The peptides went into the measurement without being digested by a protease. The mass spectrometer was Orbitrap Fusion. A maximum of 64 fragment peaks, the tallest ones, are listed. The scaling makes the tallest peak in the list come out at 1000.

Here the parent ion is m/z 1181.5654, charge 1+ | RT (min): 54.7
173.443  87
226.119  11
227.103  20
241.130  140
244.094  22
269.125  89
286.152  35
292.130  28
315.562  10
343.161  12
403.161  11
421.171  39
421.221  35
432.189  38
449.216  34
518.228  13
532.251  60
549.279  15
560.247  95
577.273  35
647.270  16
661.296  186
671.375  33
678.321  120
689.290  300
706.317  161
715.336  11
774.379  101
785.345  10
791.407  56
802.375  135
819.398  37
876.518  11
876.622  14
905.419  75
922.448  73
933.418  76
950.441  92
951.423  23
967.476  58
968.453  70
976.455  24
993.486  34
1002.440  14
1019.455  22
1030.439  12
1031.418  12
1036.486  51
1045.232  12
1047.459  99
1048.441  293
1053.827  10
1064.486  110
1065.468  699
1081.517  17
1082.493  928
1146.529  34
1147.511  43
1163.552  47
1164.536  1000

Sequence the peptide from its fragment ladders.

Precursor m/z 1181.5654 at 1+ works out to 1180.558 Da neutral mass.

b series, N-terminal residue first, counted from a proton (1.007):
b2 286.152: +285.145 = a gap (could be E + R, or V + W, in either order)
b3 449.216: +163.064 = Y
b4 577.273: +128.057 = Q
b5 706.317: +129.044 = E
b6 819.398: +113.081 = L/I
b7 950.441: +131.043 = M
b8 1064.486: +114.045 = N
From the last b ion to the whole peptide (MH+ - H2O): 99.07 = V

These steps get as far as [285.145 Da]YQELMNV, leaving the gaps open. Mass does not tell L from I, so L stands for either.

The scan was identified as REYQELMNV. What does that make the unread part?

RE accounts for the 285.145 gap (calc. 285.144).
The peptide's calculated mass is 1180.555 Da.

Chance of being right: 99%
Peaks accounted for: 286.152 = b2, 449.216 = b3, 577.273 = b4, 706.317 = b5, 819.398 = b6, 950.441 = b7, 1064.486 = b8, 560.247 = b4-NH3, 689.290 = b5-NH3, 802.375 = b6-NH3, 933.418 = b7-NH3, 1047.459 = b8-NH3, 421.221 = a3, 549.279 = a4, 678.321 = a5, 791.407 = a6, 922.448 = a7, 1036.486 = a8, 1163.552 = prec-H2O, 1164.536 = prec-NH3, 403.161 = internal-EYQ-H2O, 421.171 = internal-EYQ